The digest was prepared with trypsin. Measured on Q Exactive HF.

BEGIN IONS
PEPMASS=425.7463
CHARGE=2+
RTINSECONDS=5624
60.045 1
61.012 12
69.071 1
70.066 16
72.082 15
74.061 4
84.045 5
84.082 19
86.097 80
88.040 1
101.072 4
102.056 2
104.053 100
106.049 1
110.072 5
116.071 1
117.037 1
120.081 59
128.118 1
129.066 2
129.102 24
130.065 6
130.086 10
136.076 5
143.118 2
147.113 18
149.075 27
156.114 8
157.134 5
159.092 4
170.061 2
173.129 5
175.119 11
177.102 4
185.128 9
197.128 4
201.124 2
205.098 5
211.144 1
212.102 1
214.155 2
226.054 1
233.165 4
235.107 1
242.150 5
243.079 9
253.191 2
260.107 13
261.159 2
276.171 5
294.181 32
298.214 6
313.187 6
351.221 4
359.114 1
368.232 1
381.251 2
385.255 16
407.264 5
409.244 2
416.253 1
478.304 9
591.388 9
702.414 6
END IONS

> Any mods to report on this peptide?
Modifications to report: none.

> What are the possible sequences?
MQIAIFK (99%)

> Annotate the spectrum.
84.045 imm Q-NH3; 84.082 imm K-NH3; 86.097 imm L/I; 101.072 imm Q; 104.053 imm M; 120.081 imm F; 129.102 y1-H2O; 130.086 y1-NH3; 147.113 y1; 157.134 internal IA-CO; 185.128 internal IA; 214.155 internal QI-CO; 233.165 internal IF-CO; 242.150 internal QI; 243.079 b2-NH3; 260.107 b2; 261.159 internal IF; 276.171 y2-H2O; 294.181 y2; 298.214 internal IAI; 313.187 internal QIA; 407.264 y3; 478.304 y4; 591.388 y5; 702.414 y6-NH3

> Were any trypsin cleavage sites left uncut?
None.

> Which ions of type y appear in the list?
y1, y2, y3, y4 and y5.